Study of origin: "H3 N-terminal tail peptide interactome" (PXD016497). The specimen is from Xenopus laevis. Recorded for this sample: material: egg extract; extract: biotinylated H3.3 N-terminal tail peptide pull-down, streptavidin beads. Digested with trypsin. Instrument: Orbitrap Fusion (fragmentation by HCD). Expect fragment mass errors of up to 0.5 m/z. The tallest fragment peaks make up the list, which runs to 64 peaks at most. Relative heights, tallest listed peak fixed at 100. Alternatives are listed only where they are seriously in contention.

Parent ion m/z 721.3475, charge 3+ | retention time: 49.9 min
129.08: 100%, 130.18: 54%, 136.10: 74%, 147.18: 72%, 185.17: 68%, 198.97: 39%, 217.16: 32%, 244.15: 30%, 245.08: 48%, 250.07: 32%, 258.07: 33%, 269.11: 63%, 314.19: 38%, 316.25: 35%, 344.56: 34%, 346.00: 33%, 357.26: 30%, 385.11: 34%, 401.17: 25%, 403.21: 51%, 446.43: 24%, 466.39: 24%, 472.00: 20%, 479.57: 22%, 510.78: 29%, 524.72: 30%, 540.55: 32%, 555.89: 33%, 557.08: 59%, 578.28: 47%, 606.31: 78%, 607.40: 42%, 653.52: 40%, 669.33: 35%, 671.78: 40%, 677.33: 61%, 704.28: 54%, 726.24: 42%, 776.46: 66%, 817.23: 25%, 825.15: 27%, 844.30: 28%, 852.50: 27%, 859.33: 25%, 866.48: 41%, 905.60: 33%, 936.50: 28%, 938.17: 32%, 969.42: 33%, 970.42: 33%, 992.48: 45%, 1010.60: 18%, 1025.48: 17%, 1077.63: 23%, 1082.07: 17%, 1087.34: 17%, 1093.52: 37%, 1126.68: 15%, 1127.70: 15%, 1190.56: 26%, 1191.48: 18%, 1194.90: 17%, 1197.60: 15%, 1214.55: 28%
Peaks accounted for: 147.18 [y1 +K], 250.07 [y2 +C], 578.28 [y5 +QSI], 677.33 [y6 +V], 776.46 [y7 +V], 905.60 [y8 +E], 992.48 [y9 +S], 1093.52 [y10 +T], 269.11 [b2 +MH], 669.33 [b6], 726.24 [b7 +G], 129.08 [y1-H2O], 852.50 [y17-H2O++]
What it could be:
* MHTADIGGQGTTSEVVQSICK	99%
Chemical formula: C88H148N26O33S2; Matched intensity: 28%; Bond coverage: 11 of 20; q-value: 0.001; Measured neutral mass: 2161.021 Da